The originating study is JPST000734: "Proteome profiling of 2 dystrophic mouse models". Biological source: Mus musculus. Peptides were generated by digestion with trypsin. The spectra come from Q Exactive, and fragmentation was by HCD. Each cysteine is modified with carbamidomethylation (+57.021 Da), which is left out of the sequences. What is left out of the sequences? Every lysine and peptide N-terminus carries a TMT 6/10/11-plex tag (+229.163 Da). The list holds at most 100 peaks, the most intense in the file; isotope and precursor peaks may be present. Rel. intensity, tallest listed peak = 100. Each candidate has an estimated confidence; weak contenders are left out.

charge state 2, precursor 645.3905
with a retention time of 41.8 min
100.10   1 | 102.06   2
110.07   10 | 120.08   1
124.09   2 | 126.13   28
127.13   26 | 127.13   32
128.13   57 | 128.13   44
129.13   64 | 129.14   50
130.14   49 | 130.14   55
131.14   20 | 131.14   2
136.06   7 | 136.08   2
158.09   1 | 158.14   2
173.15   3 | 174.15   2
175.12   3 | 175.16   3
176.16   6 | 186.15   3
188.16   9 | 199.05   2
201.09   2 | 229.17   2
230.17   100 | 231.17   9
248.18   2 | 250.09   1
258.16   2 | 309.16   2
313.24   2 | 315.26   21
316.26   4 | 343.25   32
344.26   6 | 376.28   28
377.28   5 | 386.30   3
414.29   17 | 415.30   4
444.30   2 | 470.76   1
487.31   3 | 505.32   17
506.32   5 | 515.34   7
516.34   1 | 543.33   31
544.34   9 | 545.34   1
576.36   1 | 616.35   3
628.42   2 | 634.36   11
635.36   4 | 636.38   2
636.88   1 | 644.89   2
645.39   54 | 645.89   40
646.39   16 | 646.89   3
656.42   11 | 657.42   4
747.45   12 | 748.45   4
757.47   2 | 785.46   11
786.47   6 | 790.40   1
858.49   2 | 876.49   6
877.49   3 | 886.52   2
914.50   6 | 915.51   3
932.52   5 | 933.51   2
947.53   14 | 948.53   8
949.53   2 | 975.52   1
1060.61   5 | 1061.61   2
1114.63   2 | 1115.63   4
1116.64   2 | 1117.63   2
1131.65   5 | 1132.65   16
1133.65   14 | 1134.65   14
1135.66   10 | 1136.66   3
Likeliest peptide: LAELEEK [low]; IAELEEK [low]
Neutral mass: 1288.766 Da
Peak assignments (first sequence): y1 = 376.28; y2 = 505.32; y3 = 634.36; y4 = 747.45; y5 = 876.49; y6 = 947.53; b1 = 343.25; b2 = 414.29; b3 = 543.33; b4 = 656.42; b5 = 785.46; b6 = 914.50; y2-H2O = 487.31; y3-H2O = 616.35; a1 = 315.26; a2 = 386.30; a3 = 515.34; a4 = 628.42; a5 = 757.47; a6 = 886.52; precursor-H2O^2+ = 636.38; precursor^2+ = 645.39; internal-AE = 201.09; immonium E = 102.06; cleaved tag = 230.17; reporter = 126.13; reporter = 127.13; reporter = 127.13; reporter = 128.13; reporter = 128.13; reporter = 129.13; reporter = 129.14; reporter = 130.14; reporter = 130.14; reporter = 131.14; reporter = 131.14; cleaved tag 13C = 231.17; a1 13C = 316.26; b1 13C = 344.26; y1 13C = 377.28; b2 13C = 415.30; y2 13C = 506.32; a3 13C = 516.34; b3 13C = 544.34; b3 13C2 = 545.34; y3 13C = 635.36; precursor-H2O^2+ 13C = 636.88; precursor^2+ 13C = 645.89; precursor^2+ 13C2 = 646.39; precursor^2+ 13C3 = 646.89; b4 13C = 657.42; y4 13C = 748.45; b5 13C = 786.47; y5 13C = 877.49; b6 13C = 915.51; y6 13C = 948.53; y6 13C2 = 949.53